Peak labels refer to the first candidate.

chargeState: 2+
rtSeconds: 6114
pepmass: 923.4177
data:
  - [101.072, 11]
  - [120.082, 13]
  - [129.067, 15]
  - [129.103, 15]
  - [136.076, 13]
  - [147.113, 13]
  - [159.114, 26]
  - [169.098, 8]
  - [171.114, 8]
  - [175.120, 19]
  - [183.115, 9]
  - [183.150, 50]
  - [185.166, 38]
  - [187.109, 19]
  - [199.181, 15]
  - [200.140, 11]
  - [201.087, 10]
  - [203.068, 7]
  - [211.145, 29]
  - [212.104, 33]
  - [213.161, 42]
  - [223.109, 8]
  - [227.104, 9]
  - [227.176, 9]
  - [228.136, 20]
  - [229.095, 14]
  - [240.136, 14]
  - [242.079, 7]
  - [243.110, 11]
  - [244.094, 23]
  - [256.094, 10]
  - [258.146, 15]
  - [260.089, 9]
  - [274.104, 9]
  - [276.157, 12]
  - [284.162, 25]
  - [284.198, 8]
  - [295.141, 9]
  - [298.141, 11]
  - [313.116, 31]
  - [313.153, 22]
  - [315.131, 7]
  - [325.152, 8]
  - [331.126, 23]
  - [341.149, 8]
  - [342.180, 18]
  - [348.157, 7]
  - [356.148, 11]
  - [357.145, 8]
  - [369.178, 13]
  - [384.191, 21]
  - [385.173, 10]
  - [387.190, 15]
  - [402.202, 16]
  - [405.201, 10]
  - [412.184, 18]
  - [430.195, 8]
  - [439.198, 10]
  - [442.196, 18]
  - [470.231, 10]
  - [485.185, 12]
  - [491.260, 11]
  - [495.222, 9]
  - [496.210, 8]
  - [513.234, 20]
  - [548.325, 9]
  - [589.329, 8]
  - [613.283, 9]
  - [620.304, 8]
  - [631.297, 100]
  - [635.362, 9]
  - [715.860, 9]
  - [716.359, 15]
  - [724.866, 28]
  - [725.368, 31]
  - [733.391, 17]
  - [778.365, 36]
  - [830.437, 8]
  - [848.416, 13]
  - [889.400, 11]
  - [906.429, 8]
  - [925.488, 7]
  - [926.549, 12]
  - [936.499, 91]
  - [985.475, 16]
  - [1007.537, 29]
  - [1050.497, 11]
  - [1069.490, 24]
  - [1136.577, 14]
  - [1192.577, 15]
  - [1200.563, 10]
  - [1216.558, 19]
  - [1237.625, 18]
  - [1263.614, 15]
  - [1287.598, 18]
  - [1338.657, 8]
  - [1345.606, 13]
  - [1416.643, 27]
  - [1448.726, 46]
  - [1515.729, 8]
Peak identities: 631.297 y5, 778.365 y6, 313.116 b4-H2O, 1416.643 y11, 1069.490 y8, 244.094 b3, 331.126 b4, 1216.558 y9, 412.184 b5-H2O, 402.202 a5, 258.146 y2-H2O, 129.067 b2, 129.103 y1-H2O, 387.190 y3-H2O, 136.076 immonium Y, 147.113 y1, 120.082 immonium F, 1345.606 y10, 276.157 y2, 356.148 internal PEE, 101.072 a2, 889.400 y7-NH3, 439.198 internal FYQ, 405.201 y3, 613.283 y5-H2O, 260.089 internal GDS, 430.195 b5, 906.429 y7, 242.079 internal GDS-H2O, 348.157 internal AEF
Best match: AGDSVAEFYQFPEEEK (confident)
Mods: none | Theoretical neutral mass: 1844.8105 Da | Precursor mass error: +5.6 ppm | Share of listed intensity explained: 32% | Cleavages seen: 13 of 15 | Protein's organism: Candida albicans | Residues whose order the peaks leave open: A1-G2, P12-E13
Looks chimeric with: SVPLPNTEAPGFSPIYR/2 at m/z 922.99, with 175.120 y1, 187.109 b2, 284.162 b3, 548.325 y4, 936.499 y8, 1007.537 y9, 1136.577 y10, 1237.625 y11, 1448.726 y13

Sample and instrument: The sample comes from Candida albicans. Experimental condition: material: isolated mitochondria; extract: FASP trypsin digest. The digest was prepared with trypsin. Tandem mass spectra were obtained on LTQ Orbitrap Elite by means of HCD fragmentation.